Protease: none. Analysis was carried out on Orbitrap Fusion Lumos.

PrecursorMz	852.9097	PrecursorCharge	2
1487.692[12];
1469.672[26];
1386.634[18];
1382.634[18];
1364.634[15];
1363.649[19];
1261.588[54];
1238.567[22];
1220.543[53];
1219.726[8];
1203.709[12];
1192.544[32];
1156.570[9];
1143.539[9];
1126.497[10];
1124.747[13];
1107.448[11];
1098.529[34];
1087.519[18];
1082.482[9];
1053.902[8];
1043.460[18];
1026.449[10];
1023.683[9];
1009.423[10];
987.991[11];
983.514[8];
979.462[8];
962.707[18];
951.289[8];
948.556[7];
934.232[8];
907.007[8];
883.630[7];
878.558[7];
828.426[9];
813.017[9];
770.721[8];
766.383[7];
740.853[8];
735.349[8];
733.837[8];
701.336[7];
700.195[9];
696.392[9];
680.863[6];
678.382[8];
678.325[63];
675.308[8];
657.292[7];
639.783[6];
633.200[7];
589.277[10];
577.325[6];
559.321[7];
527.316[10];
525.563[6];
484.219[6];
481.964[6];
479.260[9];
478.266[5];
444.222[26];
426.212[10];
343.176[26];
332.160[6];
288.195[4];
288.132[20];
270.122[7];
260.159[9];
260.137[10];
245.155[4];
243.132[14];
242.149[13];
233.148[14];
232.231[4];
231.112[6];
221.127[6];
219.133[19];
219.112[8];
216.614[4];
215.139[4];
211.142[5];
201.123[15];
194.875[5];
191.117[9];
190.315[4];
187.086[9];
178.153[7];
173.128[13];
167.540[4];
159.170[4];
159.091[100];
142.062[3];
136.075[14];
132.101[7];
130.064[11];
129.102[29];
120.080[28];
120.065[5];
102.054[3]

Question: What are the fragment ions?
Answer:
y(1)+ +T	120.065
y(2)+ +V	219.133
y(6)+	696.392
y(10)+	1098.529
y(11)+ +Y	1261.588
b(3)+ +GVW	343.176
b(4)+ +T	444.222
b(9)+	1009.423
b(11)+ +KT	1238.567
y(1)-H2O+	102.054
y(2)-H2O+	201.123
y(6)-H2O+	678.382
b(4)-H2O+	426.212
b(5)-H2O+	589.277
b(11)-H2O+	1220.543
a(2)+	129.102
TKTF internal	478.266
immonium F	120.080
immonium Y	136.075
immonium W	159.091

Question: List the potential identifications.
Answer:
#1 GVWTYDDATKTFTVT - 0.99

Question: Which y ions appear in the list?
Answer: y1, y2, y6, y10 and y11.

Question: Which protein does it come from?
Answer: Immunoglobulin G-binding protein G (spg, P06654, Streptococcus sp.), residues 337 to 351.